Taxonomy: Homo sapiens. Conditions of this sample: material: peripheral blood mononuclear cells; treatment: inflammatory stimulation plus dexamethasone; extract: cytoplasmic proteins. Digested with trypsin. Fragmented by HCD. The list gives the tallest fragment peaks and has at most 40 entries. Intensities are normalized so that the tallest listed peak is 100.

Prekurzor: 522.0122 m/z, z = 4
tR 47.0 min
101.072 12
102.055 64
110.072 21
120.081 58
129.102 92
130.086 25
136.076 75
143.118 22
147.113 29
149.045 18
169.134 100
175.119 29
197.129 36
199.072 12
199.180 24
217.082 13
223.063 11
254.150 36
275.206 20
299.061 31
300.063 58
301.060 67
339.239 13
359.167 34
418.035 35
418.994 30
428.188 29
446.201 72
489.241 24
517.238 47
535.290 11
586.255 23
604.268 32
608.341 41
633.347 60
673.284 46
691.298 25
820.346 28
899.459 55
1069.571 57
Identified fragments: y1 147.113, y2 275.206, y5 608.341, y7 899.459, y9 1069.571, y9²⁺ 535.290, y11²⁺ 633.347, b3 359.167, b4 446.201, b5 517.238, b6 604.268, b7 691.298, b8 820.346, y1-H2O 129.102, y1-NH3 130.086, b4-H2O 428.188, b6-H2O 586.255, b7-H2O 673.284, a5 489.241, PV-CO internal 169.134, PV internal 197.129, SE-H2O internal 199.072, SE internal 217.082, PVG internal 254.150, Q immonium 101.072, E immonium 102.055, F immonium 120.081, Y immonium 136.076
Proposed sequence: RSDSASSEPVGIYQGFEKK (0.99)
PTMs: none | Formula: C90H141N25O32 | Mass error: +1.1 ppm | Backbone bonds with an ion: 11 of 18 | Protein match: Protein kinase C delta type (PRKCD, Q05655) | Taxon: Homo sapiens | Observed mass: 2084.020 Da | Stretches of unproven order: R1-D3, P9-V10, G11-I12, Y13-Q14, G15-E17